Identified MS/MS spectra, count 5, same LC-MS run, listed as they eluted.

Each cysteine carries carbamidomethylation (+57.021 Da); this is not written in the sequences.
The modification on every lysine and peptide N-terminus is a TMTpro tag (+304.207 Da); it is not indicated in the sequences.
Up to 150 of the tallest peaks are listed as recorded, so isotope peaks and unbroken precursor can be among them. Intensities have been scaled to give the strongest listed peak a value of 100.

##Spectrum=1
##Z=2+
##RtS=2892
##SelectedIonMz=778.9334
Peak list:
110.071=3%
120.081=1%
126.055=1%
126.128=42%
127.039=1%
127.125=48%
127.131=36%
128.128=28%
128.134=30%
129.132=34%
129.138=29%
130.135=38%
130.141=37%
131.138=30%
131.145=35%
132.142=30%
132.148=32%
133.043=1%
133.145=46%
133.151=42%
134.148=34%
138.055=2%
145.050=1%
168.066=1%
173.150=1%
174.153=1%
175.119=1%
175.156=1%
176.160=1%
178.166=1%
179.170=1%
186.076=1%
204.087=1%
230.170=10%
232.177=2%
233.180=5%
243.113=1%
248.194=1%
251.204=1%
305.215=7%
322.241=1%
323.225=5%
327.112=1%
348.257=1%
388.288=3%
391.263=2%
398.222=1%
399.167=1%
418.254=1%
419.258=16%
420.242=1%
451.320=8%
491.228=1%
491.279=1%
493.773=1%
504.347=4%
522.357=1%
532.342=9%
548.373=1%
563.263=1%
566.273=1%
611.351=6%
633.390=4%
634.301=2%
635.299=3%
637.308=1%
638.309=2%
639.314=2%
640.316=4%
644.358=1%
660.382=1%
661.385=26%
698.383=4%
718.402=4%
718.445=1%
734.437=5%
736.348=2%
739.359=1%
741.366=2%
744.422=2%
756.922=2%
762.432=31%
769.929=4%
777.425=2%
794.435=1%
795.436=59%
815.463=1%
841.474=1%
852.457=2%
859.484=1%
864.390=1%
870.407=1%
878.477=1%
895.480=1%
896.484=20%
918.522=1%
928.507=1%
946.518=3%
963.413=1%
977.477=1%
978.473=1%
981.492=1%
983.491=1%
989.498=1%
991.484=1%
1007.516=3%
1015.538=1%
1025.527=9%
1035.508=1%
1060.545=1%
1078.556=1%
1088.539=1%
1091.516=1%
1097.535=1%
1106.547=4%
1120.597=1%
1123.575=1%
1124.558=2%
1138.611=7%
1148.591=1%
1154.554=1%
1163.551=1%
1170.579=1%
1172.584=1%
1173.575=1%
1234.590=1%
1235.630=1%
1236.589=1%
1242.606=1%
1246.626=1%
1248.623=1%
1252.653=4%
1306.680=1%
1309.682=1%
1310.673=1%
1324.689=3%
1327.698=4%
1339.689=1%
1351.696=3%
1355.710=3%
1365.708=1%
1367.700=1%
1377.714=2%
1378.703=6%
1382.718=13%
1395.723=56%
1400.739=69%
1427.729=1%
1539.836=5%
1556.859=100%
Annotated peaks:
y(1): 451.320
y(2): 611.351
y(3): 698.383
y(4): 795.436
y(4)²⁺: 398.222
y(5): 896.484
y(6): 1025.527
y(7): 1138.611
b(1): 419.258
b(2): 532.342
b(3): 661.385
b(4): 762.432
b(5): 859.484
b(6): 946.518
b(7): 1106.547
y(4)-H2O: 777.425
y(5)-H2O: 878.477
y(6)-H2O: 1007.516
y(7)-H2O: 1120.597
b(3)-NH3: 644.358
b(4)-H2O: 744.422
b(5)-H2O: 841.474
b(6)-H2O: 928.507
b(7)-H2O: 1088.539
a(1): 391.263
a(2): 504.347
a(3): 633.390
a(4): 734.437
a(6): 918.522
a(7): 1078.556
prec-H2O²⁺: 769.929
prec: 1556.859
imm(C(cam)): 133.043
intact tag: 305.215
reporter: 126.128
reporter: 127.125
reporter: 127.131
reporter: 128.128
reporter: 128.134
reporter: 129.132
reporter: 129.138
reporter: 130.135
reporter: 130.141
reporter: 131.138
reporter: 131.145
reporter: 132.142
reporter: 132.148
reporter: 133.145
reporter: 133.151
reporter: 134.148
Putative peptide: NLETPSCK, confident

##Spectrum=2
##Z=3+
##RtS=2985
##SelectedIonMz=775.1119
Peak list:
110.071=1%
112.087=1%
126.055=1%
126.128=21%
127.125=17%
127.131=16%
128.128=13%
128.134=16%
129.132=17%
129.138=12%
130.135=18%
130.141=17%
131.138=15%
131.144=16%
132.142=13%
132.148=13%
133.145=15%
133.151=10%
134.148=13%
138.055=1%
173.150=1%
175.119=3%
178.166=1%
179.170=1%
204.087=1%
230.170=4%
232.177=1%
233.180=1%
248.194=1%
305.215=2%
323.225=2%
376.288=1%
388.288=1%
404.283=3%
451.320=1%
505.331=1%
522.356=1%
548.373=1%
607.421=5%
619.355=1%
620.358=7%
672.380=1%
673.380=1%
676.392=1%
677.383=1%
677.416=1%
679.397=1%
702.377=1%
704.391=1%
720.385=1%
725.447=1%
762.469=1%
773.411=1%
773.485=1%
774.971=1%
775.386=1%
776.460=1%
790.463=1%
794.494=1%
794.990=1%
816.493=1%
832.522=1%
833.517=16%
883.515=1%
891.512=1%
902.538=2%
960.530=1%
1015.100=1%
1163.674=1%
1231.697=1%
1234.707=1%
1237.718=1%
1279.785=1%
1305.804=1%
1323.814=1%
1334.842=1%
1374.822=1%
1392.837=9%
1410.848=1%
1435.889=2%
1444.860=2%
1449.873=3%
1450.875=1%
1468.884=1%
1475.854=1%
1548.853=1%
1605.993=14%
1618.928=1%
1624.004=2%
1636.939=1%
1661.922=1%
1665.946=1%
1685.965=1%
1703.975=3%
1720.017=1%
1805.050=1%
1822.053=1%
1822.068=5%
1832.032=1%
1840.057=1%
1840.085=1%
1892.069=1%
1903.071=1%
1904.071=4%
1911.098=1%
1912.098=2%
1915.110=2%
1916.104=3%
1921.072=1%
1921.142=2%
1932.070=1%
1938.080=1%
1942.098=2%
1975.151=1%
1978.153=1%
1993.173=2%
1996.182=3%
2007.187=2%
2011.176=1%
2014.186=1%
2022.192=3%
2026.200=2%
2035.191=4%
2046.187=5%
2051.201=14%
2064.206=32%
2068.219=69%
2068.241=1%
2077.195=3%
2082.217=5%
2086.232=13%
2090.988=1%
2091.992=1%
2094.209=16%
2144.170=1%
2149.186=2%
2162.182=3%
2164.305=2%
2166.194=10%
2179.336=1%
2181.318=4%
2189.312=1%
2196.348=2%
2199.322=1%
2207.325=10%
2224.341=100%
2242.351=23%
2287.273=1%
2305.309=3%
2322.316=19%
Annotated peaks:
y(1): 175.119
y(2): 607.421
y(4): 833.517
y(9): 1703.975
y(11)²⁺: 960.530
b(1): 404.283
b(2): 505.331
b(3): 620.358
b(4): 677.383
b(5): 790.463
b(6): 891.512
b(7): 1323.814
y(4)-NH3: 816.493
y(5)-H3PO4: 902.538
y(6)-H3PO4: 1334.842
y(7)-H3PO4: 1435.889
y(9)-H3PO4: 1605.993
y(9)-H2O: 1685.965
y(11)-H3PO4: 1822.068
b(7)-H2O: 1305.804
b(8)-H3PO4: 1392.837
b(10)-H3PO4: 1618.928
a(1): 376.288
a(5): 762.469
imm(R-NH3): 112.087
intact tag: 305.215
reporter: 126.128
reporter: 127.125
reporter: 127.131
reporter: 128.128
reporter: 128.134
reporter: 129.132
reporter: 129.138
reporter: 130.135
reporter: 130.141
reporter: 131.138
reporter: 131.144
reporter: 132.142
reporter: 132.148
reporter: 133.145
reporter: 133.151
reporter: 134.148
Putative peptide: VTDGITKS(+79.97)PEKR, confident

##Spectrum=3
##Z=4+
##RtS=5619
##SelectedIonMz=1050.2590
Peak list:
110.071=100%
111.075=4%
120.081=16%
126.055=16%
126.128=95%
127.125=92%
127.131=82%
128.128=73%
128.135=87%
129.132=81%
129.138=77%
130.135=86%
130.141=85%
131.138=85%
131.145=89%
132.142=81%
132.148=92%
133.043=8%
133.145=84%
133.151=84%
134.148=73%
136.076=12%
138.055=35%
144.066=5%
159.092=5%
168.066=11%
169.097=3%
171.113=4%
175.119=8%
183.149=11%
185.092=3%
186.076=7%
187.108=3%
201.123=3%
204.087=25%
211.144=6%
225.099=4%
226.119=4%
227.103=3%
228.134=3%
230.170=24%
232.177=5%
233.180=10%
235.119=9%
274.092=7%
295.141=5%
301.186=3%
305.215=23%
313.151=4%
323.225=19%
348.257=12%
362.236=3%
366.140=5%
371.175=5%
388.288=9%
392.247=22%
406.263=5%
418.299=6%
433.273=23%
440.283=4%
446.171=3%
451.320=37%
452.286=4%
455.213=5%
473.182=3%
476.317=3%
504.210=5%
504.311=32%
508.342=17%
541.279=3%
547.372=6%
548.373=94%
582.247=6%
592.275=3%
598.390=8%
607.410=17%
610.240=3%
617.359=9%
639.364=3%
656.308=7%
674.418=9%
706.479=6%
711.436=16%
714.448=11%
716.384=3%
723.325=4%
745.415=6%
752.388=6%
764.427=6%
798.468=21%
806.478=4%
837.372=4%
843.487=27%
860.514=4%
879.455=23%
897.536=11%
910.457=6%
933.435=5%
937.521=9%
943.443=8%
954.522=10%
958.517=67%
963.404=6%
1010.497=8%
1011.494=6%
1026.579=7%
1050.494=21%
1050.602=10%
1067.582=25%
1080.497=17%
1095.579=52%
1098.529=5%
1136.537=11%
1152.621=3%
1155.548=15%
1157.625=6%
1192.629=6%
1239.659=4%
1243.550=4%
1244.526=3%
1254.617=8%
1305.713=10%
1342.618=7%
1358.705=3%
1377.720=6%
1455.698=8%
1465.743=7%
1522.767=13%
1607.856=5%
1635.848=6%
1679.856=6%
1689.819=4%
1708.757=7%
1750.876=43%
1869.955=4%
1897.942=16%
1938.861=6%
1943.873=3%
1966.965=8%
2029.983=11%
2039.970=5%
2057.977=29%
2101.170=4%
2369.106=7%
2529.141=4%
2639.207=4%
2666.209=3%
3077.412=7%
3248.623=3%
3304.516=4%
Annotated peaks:
y(1): 451.320
y(2): 548.373
y(3): 711.436
y(4): 798.468
y(5): 897.536
y(6): 1026.579
y(7): 1157.625
b(1): 433.273
b(2): 504.311
b(4): 714.448
b(5): 843.487
b(6): 958.517
b(7): 1095.579
b(8): 1192.629
b(9): 1305.713
b(10): 1465.743
b(11): 1522.767
b(12): 1635.848
b(13): 1750.876
b(14): 1897.942
b(15): 2057.977
b(15)-H2O: 2039.970
a(2): 476.317
a(7): 1067.582
a(12): 1607.856
a(14): 1869.955
a(15): 2029.983
int(AP): 169.097
int(GL): 171.113
int(PL-CO): 183.149
int(VS): 187.108
int(PL): 211.144
int(IN): 228.134
int(HP): 235.119
int(PTN-H2O): 295.141
int(PTN): 313.151
int(PLC): 371.175
int(CGLD): 446.171
int(PLED): 455.213
int(CPTN): 473.182
int(PLCGL): 541.279
int(PLEDH): 592.275
int(PTNCH): 610.240
int(PLCGLD): 656.308
int(PTNCHI): 723.325
imm(H): 110.071
imm(F): 120.081
imm(C(cam)): 133.043
imm(Y): 136.076
intact tag: 305.215
reporter: 126.128
reporter: 127.125
reporter: 127.131
reporter: 128.128
reporter: 128.135
reporter: 129.132
reporter: 129.138
reporter: 130.135
reporter: 130.141
reporter: 131.138
reporter: 131.145
reporter: 132.142
reporter: 132.148
reporter: 133.145
reporter: 133.151
reporter: 134.148
imm(H) 13C: 111.075
Putative peptide: QAPLEDHPLCGLDFCPTNCHINFMEVSYPK, confident

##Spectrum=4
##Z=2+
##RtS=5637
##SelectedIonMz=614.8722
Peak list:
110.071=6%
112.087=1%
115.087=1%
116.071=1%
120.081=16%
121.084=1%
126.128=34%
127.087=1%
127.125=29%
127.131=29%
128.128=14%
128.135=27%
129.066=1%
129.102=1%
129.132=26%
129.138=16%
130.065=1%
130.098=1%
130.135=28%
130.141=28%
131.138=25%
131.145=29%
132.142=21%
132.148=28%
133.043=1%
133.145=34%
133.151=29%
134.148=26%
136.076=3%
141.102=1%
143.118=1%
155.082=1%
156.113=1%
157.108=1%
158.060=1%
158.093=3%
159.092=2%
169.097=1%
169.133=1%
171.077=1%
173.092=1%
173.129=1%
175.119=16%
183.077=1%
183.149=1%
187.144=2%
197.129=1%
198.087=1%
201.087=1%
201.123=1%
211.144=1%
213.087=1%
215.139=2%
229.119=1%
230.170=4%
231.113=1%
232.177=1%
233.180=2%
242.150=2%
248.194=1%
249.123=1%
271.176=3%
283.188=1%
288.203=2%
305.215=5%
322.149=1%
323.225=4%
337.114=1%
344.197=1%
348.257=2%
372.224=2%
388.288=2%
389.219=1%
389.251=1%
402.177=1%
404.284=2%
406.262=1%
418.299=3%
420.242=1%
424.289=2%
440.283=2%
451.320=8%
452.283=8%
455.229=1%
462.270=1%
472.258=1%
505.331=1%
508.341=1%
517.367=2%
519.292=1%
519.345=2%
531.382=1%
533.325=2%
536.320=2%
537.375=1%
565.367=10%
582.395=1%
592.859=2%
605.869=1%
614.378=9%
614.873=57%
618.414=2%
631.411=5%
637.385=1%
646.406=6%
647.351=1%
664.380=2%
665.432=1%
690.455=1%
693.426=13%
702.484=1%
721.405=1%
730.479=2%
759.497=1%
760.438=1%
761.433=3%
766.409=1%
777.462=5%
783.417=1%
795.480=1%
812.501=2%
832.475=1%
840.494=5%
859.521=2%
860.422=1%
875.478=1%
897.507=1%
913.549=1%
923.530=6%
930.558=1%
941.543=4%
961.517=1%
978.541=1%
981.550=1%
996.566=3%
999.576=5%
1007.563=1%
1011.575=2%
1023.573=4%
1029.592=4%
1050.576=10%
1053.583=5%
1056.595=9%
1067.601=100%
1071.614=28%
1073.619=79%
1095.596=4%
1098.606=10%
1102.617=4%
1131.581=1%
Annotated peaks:
y(1): 175.119
y(2): 288.203
y(3): 389.251
y(4): 536.320
y(5): 664.380
y(6): 777.462
b(1): 452.283
b(2): 565.367
b(3): 693.426
b(4): 840.494
b(5): 941.543
y(1)-H2O: 157.108
y(1)-NH3: 158.093
y(2)-NH3: 271.176
y(3)-NH3: 372.224
y(4)-NH3: 519.292
y(5)-NH3: 647.351
y(6)-NH3: 760.438
b(5)-H2O: 923.530
a(1): 424.289
a(2): 537.375
a(3): 665.432
a(4): 812.501
a(5): 913.549
prec-H2O²⁺: 605.869
prec²⁺: 614.873
int(LQF): 389.219
imm(R-NH3): 112.087
imm(F): 120.081
intact tag: 305.215
reporter: 126.128
reporter: 127.125
reporter: 127.131
reporter: 128.128
reporter: 128.135
reporter: 129.132
reporter: 129.138
reporter: 130.135
reporter: 130.141
reporter: 131.138
reporter: 131.145
reporter: 132.142
reporter: 132.148
reporter: 133.145
reporter: 133.151
reporter: 134.148
imm(F) 13C: 121.084
Putative peptide: FLQFTLR, confident

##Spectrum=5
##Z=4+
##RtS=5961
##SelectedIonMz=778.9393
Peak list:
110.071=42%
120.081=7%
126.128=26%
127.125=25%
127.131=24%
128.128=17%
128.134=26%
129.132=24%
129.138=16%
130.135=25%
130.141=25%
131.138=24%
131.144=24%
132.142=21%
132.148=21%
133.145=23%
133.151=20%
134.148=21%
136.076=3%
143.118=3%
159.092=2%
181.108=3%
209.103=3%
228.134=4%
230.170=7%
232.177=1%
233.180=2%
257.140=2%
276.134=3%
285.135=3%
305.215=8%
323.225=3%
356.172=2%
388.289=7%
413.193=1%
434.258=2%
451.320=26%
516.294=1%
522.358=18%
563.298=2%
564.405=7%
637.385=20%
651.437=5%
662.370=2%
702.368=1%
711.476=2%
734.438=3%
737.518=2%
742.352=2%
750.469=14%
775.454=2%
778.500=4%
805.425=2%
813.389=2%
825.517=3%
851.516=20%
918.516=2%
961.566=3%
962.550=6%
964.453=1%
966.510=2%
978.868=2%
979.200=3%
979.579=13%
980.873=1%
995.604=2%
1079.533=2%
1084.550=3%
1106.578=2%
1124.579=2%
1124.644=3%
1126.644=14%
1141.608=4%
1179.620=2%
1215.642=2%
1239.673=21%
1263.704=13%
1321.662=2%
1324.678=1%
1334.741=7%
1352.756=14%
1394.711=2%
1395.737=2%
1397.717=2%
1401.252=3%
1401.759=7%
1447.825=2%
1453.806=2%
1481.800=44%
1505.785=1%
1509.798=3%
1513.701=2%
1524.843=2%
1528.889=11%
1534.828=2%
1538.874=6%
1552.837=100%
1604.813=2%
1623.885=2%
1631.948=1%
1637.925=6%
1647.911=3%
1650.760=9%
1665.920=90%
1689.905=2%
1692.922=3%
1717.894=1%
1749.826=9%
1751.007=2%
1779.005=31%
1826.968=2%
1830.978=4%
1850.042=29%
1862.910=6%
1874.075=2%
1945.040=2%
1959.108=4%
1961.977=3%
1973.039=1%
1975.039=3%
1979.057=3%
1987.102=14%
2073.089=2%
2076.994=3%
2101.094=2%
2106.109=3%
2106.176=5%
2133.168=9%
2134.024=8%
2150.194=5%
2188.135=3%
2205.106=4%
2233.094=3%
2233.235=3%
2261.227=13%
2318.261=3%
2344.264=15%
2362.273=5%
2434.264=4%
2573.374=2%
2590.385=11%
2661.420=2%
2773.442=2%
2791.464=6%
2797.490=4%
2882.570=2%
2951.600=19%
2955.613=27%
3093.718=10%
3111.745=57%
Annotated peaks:
y(1): 451.320
y(2): 522.358
y(3): 637.385
y(4): 750.469
y(5): 851.516
y(6): 979.579
y(7): 1126.644
y(8): 1263.704
y(9): 1334.741
y(10): 1447.825
y(12): 1631.948
y(14): 1874.075
b(1): 737.518
b(3): 995.604
b(4): 1124.644
b(5): 1239.673
b(6): 1352.756
b(7): 1481.800
b(8): 1552.837
b(9): 1665.920
b(10): 1779.005
b(11): 1850.042
b(12): 1987.102
y(6)-H2O: 961.566
y(6)-NH3: 962.550
y(18)-H2O²⁺: 1179.620
b(8)-H2O: 1534.828
b(9)-H2O: 1647.911
b(17)-H2O: 2573.374
a(7): 1453.806
a(8): 1524.843
a(9): 1637.925
a(10): 1751.007
a(12): 1959.108
int(AH-CO): 181.108
int(AH): 209.103
int(HF-CO): 257.140
int(FQ): 276.134
int(HF): 285.135
int(AHF): 356.172
int(HFQ): 413.193
imm(H): 110.071
imm(F): 120.081
intact tag: 305.215
reporter: 126.128
reporter: 127.125
reporter: 127.131
reporter: 128.128
reporter: 128.134
reporter: 129.132
reporter: 129.138
reporter: 130.135
reporter: 130.141
reporter: 131.138
reporter: 131.144
reporter: 132.142
reporter: 132.148
reporter: 133.145
reporter: 133.151
reporter: 134.148
Putative peptide: KEEEDLEALIAHFQTLDAK, confident

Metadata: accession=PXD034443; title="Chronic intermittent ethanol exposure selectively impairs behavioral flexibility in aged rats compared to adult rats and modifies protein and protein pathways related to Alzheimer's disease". Species sampled: Rattus norvegicus. The sample: material: hippocampus; time: young adult (8 weeks old at start); tmt mix: ethanol gavage and water gavage rats; fraction: 2. Protein cleavage by trypsin. MS instrument: Q Exactive HF.